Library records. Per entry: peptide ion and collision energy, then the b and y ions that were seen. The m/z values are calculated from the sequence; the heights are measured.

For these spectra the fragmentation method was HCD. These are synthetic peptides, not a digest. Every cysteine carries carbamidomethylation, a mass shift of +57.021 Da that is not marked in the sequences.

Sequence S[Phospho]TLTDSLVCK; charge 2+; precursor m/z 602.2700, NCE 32
147.113	100	y1+
269.053	50	b2+
307.143	420	y2+
382.137	30	b3+
406.212	160	y3+
468.247	30	y8++
519.296	60	y4+
606.328	210	y5+
721.355	300	y6+
822.403	999	y7+
935.487	140	y8+
1036.534	40	y9+

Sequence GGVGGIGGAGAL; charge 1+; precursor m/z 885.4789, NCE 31
203.139	230	y2+
214.119	250	b3+
260.160	340	y3+
271.140	310	b4+
328.162	999	b5+
331.198	320	y4+
388.219	280	y5+
441.246	509	b6+
445.241	799	y6+
558.325	320	y7+
626.326	360	b9+
672.367	330	y9+
683.347	400	b10+
754.384	380	b11+

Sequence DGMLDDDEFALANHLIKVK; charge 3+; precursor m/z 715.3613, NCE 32
147.113	213	y1+
173.056	101	b2+
246.181	180	y2+
304.096	775	b3+
374.276	247	y3+
417.180	34	b4+
487.360	112	y4+
553.856	34	y10++
600.444	67	y5+
627.390	135	y11++
691.911	123	y12++
737.503	79	y6+
749.425	157	y13++
806.938	326	y14++
851.546	146	y7+
864.452	999	y15++
920.994	674	y16++
922.583	292	y8+
986.514	34	y17++
1035.667	258	y9+
1106.704	258	y10+
1253.773	112	y11+

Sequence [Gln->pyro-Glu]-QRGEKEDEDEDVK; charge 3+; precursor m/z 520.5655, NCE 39
147.113	899	y1+
246.181	999	y2+
268.140	160	b2+
291.653	20	b5++
325.162	100	b3+
356.175	260	b6++
361.208	80	y3+
413.688	390	b7++
454.204	599	b4+
478.209	140	b8++
490.251	80	y4+
535.723	370	b9++
582.299	380	b5+
600.244	110	b10++
605.278	120	y5+
657.758	410	b11++
711.342	170	b6+
734.320	80	y6+
826.369	210	b7+
849.347	110	y7+
955.412	80	b8+
978.390	40	y8+
1070.438	80	b9+
1314.508	50	b11+

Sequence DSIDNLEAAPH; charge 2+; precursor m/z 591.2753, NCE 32
156.077	300	y1+
203.066	140	b2+
253.130	999	y2+
316.150	50	b3+
324.167	170	y3+
395.204	180	y4+
431.177	60	b4+
524.246	290	y5+
545.220	30	b5+
637.330	130	y6+
658.304	40	b6+
751.373	100	y7+
866.400	260	y8+
979.484	30	y9+

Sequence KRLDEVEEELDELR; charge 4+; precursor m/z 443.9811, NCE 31
175.119	180	y1+
257.161	10	b4++
266.640	20	y4++
285.203	10	b2+
288.203	440	y2+
321.682	30	b5++
323.182	30	y5++
371.216	100	b6++
417.246	400	y3+
435.738	160	b7++
500.259	270	b8++
513.314	80	b4+
532.273	999	y4+
564.780	200	b9++
642.357	140	b5+
645.357	190	y5+
741.425	130	b6+
774.399	20	y6+
870.468	140	b7+
999.511	90	b8+
1128.553	20	b9+

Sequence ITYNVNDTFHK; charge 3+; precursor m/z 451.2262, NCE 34
147.113	220	y1+
215.139	290	b2+
266.648	40	y4++
284.172	859	y2+
381.182	40	y6++
430.717	30	y7++
431.240	320	y3+
487.738	70	y8++
492.245	90	b4+
532.288	410	y4+
569.270	60	y9++
591.314	30	b5+
647.315	410	y5+
761.358	999	y6+
860.426	589	y7+
974.469	779	y8+
1137.532	20	y9+

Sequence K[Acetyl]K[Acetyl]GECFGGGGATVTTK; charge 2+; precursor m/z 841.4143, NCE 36
147.113	350	y1+
248.160	420	y2+
341.218	999	b2+
349.208	829	y3+
398.240	470	b3+
448.277	340	y4+
474.716	50	b8++
503.227	80	b9++
527.282	280	b4+
531.737	40	b10++
549.324	390	y5+
620.361	120	y6+
677.383	140	y7+
687.313	80	b5+
734.404	230	y8+
791.426	260	y9+
834.381	50	b6+
848.447	709	y10+
891.403	20	b7+
995.516	360	y11+
1005.446	20	b9+
1062.467	50	b10+
1133.504	20	b11+
1155.546	310	y12+
1284.589	90	y13+
1341.610	569	y14+
1511.716	70	y15+

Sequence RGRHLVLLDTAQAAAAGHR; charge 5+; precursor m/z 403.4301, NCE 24
175.119	110	y1+
185.103	20	y3++
218.454	10	y7+++
220.622	90	y4++
256.140	140	y5++
261.140	20	y8+++
278.180	20	b7+++
284.819	30	y9+++
291.659	160	y6++
310.691	20	b5++
312.178	40	y2+
318.502	20	y10+++
327.178	250	y7++
354.217	70	b9+++
360.225	180	b6++
369.199	270	y3+
387.900	110	b10+++
391.207	200	y8++
411.579	40	b11+++
416.767	539	b7++
426.725	90	y9++
440.236	350	y4+
473.309	290	b8++
477.249	50	y10++
511.274	310	y5+
530.822	999	b9++
534.763	40	y11++
581.346	769	b10++
582.311	250	y6+
616.865	260	b11++
653.348	140	y7+
680.894	60	b12++
781.406	20	y8+
852.443	10	y9+

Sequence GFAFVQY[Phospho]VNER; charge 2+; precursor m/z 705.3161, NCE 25
175.119	220	y1+
205.097	230	b2+
276.134	929	b3+
304.162	100	y2+
418.204	110	y3+
423.203	280	b4+
444.684	200	y6++
522.271	220	b5+
567.753	330	y8++
603.271	340	y9++
760.303	519	y5+
888.361	919	y6+
893.359	609	b7+
987.430	999	y7+
1134.498	370	y8+

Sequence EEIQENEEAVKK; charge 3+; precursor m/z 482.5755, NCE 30
147.113	460	y1+
259.092	999	b2+
275.208	80	y2+
352.203	40	y6++
372.177	180	b3+
409.224	50	y7++
445.313	60	y4+
473.746	100	y8++
500.235	360	b4+
537.775	350	y9++
594.317	120	y10++
629.278	420	b5+
703.398	80	y6+
817.441	430	y7+
946.484	330	y8+

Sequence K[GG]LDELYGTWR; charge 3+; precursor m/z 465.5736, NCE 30
175.119	120	y1+
341.669	40	y5++
356.229	60	b2+
361.198	130	y2+
462.246	150	y3+
471.256	80	b3+
519.267	999	y4+
600.299	360	b4+
682.331	549	y5+
713.383	420	b5+
795.415	30	y6+
876.446	10	b6+

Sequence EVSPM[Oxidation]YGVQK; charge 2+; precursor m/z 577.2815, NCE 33
147.113	150	y1+
229.118	190	b2+
275.171	110	y2+
316.150	30	b3+
371.184	30	y6++
374.240	50	y3+
419.710	999	y7++
431.261	210	y4+
463.226	160	y8++
594.325	350	y5+
741.360	170	y6+
838.413	330	y7+
925.445	240	y8+